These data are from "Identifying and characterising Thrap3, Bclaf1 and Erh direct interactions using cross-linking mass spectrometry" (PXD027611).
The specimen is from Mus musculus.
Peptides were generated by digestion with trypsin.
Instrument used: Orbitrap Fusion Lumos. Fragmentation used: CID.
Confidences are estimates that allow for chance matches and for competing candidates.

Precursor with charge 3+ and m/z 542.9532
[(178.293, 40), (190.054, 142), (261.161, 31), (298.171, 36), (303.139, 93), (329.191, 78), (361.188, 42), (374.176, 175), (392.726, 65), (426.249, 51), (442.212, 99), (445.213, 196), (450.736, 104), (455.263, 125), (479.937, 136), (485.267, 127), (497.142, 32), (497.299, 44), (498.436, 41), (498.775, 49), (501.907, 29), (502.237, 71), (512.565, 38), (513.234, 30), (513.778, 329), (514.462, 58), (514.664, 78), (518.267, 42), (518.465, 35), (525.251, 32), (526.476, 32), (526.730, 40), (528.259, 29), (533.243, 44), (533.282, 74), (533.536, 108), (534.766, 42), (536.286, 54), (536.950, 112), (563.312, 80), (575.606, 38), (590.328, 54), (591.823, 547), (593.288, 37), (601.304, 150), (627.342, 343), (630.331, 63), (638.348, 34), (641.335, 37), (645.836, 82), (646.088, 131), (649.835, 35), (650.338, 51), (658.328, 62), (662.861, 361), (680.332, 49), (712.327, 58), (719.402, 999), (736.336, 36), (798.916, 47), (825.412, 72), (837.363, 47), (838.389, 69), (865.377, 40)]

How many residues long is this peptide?
Peptide length = 16 residues.

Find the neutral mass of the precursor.
1625.838 Da; that is (m/z − 1.00728) times 3.

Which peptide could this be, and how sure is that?
[Acetyl]-M[Oxidation]LAAGVGGQGERLPGR [secure]

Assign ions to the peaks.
[(329.19, "y3"), (392.73, "y7++"), (485.27, "y9++"), (513.78, "y10++"), (563.31, "y11++"), (591.82, "y12++"), (627.34, "y13++"), (662.86, "y14++"), (719.40, "y15++"), (479.94, "y15+++"), (190.05, "b1"), (303.14, "b2"), (374.18, "b3"), (445.21, "b4"), (502.24, "b5"), (601.30, "b6"), (658.33, "b7"), (593.29, "b12++"), (649.84, "b13++"), (630.33, "a7"), (536.95, "precursor-H2O+++"), (650.34, "b13++ isotope")]